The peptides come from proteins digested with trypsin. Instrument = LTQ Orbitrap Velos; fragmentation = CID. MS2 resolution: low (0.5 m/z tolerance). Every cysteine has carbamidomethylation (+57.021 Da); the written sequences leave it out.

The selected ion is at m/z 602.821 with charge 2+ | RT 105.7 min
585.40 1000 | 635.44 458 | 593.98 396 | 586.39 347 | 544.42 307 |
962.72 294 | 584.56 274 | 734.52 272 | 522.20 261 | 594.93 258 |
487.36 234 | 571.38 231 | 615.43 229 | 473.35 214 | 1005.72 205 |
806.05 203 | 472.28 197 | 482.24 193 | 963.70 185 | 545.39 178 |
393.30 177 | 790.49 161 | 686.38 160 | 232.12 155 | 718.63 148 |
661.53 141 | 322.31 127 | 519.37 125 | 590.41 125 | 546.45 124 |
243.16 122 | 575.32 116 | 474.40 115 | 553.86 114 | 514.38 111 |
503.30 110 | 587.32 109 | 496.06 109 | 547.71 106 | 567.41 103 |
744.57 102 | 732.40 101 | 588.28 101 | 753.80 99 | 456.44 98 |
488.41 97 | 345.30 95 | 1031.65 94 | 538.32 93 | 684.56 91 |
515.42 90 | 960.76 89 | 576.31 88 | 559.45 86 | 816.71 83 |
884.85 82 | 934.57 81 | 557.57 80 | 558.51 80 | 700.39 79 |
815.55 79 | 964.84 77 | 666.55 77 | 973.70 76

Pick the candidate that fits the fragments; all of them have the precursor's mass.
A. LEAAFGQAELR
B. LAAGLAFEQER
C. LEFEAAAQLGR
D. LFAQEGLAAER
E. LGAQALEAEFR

C; LEFEAAAQLGR.

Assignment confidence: 99%
What each peak is: {"y2": 232.12, "y3": 345.30, "y4": 473.35, "y5": 544.42, "y6": 615.43, "y7": 686.38, "y8": 815.55, "y9": 962.72, "b2": 243.16, "b4": 519.37, "b5": 590.41, "b6": 661.53, "b7": 732.40, "b9": 973.70, "parent-18^2": 593.98, "y9 M+1": 963.70}